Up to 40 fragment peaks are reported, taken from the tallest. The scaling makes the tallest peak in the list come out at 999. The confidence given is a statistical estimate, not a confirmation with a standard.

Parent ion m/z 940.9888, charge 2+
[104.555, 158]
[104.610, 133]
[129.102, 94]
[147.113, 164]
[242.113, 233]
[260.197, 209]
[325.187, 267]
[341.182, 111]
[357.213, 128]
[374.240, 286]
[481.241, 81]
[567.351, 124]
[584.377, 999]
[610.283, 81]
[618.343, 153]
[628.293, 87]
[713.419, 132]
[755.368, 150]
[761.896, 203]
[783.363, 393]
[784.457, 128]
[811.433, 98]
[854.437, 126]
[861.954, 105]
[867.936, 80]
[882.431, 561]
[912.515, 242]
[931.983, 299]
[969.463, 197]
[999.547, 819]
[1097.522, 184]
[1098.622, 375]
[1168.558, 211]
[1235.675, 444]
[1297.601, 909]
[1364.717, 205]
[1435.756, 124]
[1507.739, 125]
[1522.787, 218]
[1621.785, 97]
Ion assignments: y1 +K 147.113 | y2 +L 260.197 | y3 +N 374.240 | y5 +PL 584.377 | y6 +E 713.419 | y7 +A 784.457 | y9 +GA 912.515 | y10 +S 999.547 | y11 +V 1098.622 | y12 +H 1235.675 | y12 2+ 618.343 | y13 +E 1364.717 | y14 +A 1435.756 | y15 +S 1522.787 | y15 2+ 761.896 | y16 2+ +V 811.433 | y17 2+ +T 861.954 | b8 783.363 | b9 +V 882.431 | b10 +S 969.463 | b12 +GA 1097.522 | b13 +A 1168.558 | b14 +E 1297.601 | b16 +PL 1507.739 | b17 +N 1621.785 | b18 2+ +L 867.936 | y1-H2O 129.102 | y3-NH3 357.213 | y5-NH3 567.351 | b3-H2O 242.113 | b4-H2O 341.182 | b7-H2O 628.293 | a8 755.368 | a9 854.437 | precursor-H2O 2+ 931.983 | internal-PLN 325.187
Assignment: GTTVSAEHVSGAAEPLNLK (99%)
Monoisotopic mass: 1879.9640 Da; Intensity explained: 95%; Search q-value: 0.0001; Residues whose order the peaks leave open: G1-T2, G11-A12, P15-L16

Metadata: The peptides result from digestion with trypsin. The fragmentation method was HCD, and the measurements were made on Orbitrap Exploris 480.